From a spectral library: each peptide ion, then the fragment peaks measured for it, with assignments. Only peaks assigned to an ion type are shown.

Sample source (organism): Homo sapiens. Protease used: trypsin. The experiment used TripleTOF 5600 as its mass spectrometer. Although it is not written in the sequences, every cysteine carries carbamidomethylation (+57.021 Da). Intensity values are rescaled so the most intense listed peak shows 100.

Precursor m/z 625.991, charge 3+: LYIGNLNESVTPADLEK
```text
249.155  35.2 <a2>
258.138  4.2 <y2-H2O>
277.152  23.9 <b2>
284.120  20.9 <int. PAD>
285.151  9.3 <int. IGN>
336.677  10.9 <y6^2+>
369.209  6.3 <int. VTPA>
387.203  4.5 <y7^2+>
389.233  7.1 <y3>
504.260  8.2 <y4>
526.247  7.2 <int. PADLE>
544.279  5.4 <b5-NH3>
561.295  7.0 <b5>
575.308  5.3 <y5>
672.352  100.0 <y6>
674.374  6.3 <b6>
773.416  45.4 <y7>
872.466  10.8 <y8>
917.468  6.9 <b8>
959.516  13.1 <y9>
986.482  10.4 <b9-H2O>
1088.563  5.0 <y10>
```
Confidence: 99%

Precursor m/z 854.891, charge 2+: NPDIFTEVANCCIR
```text
175.121  11.9 <y1>
212.105  19.1 <b2>
309.115  27.6 <b3-H2O>
310.102  16.9 <b3-NH3>
423.191  14.1 <b4-NH3>
440.222  13.2 <b4>
703.339  17.7 <int. PDIFTE>
722.304  39.4 <y5>
793.338  44.5 <y6>
892.424  15.6 <y7>
1021.448  28.8 <y8>
1122.515  64.7 <y9>
1269.583  100.0 <y10>
1382.656  31.1 <y11>
```
Confidence: 99%